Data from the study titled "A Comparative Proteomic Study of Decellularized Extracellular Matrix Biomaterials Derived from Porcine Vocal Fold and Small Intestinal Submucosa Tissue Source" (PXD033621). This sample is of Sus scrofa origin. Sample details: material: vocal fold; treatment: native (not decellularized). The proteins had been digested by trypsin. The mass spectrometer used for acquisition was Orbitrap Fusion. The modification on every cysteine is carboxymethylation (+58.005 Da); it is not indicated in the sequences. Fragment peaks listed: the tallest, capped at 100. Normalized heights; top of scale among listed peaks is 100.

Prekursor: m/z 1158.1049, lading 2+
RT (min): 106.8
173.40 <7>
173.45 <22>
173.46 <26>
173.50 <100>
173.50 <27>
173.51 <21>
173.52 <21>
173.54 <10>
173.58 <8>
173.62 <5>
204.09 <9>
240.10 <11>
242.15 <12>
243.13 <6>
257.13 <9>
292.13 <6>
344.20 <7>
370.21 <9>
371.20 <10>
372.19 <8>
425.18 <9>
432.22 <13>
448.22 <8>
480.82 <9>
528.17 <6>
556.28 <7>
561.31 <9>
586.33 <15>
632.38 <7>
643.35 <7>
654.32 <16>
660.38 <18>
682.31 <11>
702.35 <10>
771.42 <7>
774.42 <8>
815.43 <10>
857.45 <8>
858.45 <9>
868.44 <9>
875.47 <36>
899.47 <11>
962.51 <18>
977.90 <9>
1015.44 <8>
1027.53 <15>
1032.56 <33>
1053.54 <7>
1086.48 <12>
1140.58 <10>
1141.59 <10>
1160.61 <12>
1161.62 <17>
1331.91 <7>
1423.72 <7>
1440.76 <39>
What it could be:
1. VIYQGVNTPGQPVFLEGQQQL: good, 90%
Mods: none; Chemical formula: C105H163N27O32; Monoisotopic mass: 2314.1957 Da; Precursor mass error: -0.2 ppm; Neutral mass: 2314.195 Da
Explained peaks: 242.15 = y_2-H2O; 243.13 = y_2-NH3; 344.20 = internal PVF; 370.21 = y_3-H2O; 371.20 = y_3-NH3; 372.19 = internal GVNT; 448.22 = internal YQGV; 556.28 = y_5-NH3; 561.31 = b_5; 632.38 = a_6; 643.35 = b_6-NH3; 660.38 = b_6; 702.35 = y_6; 774.42 = b_7; 815.43 = y_7; 857.45 = b_8-H2O; 858.45 = b_8-NH3; 875.47 = b_8; 962.51 = y_8; 1140.58 = b_11-NH3; 1141.59 = y_10-NH3; 1423.72 = y_13-NH3; 1440.76 = y_13